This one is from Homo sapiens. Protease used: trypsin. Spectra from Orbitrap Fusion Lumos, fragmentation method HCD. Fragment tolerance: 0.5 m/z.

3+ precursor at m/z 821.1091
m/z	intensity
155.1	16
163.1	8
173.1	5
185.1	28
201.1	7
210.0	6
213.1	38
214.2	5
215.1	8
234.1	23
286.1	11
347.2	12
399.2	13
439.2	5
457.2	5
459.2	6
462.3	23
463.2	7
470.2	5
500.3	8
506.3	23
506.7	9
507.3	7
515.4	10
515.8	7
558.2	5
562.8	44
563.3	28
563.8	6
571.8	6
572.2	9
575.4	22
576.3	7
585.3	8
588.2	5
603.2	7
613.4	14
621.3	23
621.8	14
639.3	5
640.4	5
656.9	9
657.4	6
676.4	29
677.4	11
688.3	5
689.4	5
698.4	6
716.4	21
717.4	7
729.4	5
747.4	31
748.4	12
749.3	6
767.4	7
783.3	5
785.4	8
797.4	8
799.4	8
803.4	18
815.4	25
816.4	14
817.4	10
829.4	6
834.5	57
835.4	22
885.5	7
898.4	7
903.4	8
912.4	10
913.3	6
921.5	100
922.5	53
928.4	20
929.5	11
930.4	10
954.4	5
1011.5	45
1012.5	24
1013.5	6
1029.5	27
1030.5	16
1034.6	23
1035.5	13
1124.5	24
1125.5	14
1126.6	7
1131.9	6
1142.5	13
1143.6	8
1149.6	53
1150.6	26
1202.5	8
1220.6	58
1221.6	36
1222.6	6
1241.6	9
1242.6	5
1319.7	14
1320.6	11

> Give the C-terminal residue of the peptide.
K = lysine.

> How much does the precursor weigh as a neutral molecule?
2460.305 Da, i.e. (m/z − 1.00728) × 3.

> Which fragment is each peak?
234.1 -> y2+ +SK | 347.2 -> y3+ +I | 462.3 -> y4+ +D | 575.4 -> y5+ +L | 676.4 -> y6+ +T | 747.4 -> y7+ +A | 834.5 -> y8+ +S | 921.5 -> y9+ +S | 1034.6 -> y10+ +L | 1149.6 -> y11+ +D | 1220.6 -> y12+ +A | 1319.7 -> y13+ +V | 767.4 -> y15++ +TL | 213.1 -> b2+ +VL | 459.2 -> b4+ +MD | 588.2 -> b5+ +E | 716.4 -> b7+ +GA | 815.4 -> b8+ +V | 928.4 -> b9+ +L | 1029.5 -> b10+ +T | 515.4 -> b10++ | 1142.5 -> b11+ +L | 1241.6 -> b12+ +V | 621.3 -> b12++ | 656.9 -> b13++ +A | 558.2 -> y5-NH3+ | 729.4 -> y7-H2O+ | 903.4 -> y9-H2O+ | 797.4 -> b8-H2O+ | 1011.5 -> b10-H2O+ | 1124.5 -> b11-H2O+ | 185.1 -> a2+ | 688.3 -> a7+ | 463.2 -> y4+ isotope | 576.3 -> y5+ isotope | 677.4 -> y6+ isotope | 717.4 -> b7+ isotope | 748.4 -> y7+ isotope | 816.4 -> b8+ isotope | 835.4 -> y8+ isotope | 922.5 -> y9+ isotope | 929.5 -> b9+ isotope | 1012.5 -> b10-H2O+ isotope | 1030.5 -> b10+ isotope | 1035.5 -> y10+ isotope | 1125.5 -> b11-H2O+ isotope | 1143.6 -> b11+ isotope | 1150.6 -> y11+ isotope | 1221.6 -> y12+ isotope | 1242.6 -> b12+ isotope | 1320.6 -> y13+ isotope

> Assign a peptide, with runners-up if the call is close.
VLMDEGAVLTLVADLSSATLDISK (confidence 99%)

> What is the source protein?
LINE-1 type transposase domain-containing protein 1 (L1TD1, Q5T7N2), residues 235 to 258.

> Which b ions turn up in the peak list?
b2, b4, b5, b7, b8, b9, b10, b11, b12 and b13.

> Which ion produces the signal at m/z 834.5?
For m/z 834.5, the assignment is y8+: the last 8 residues (SATLDISK), charge 1+.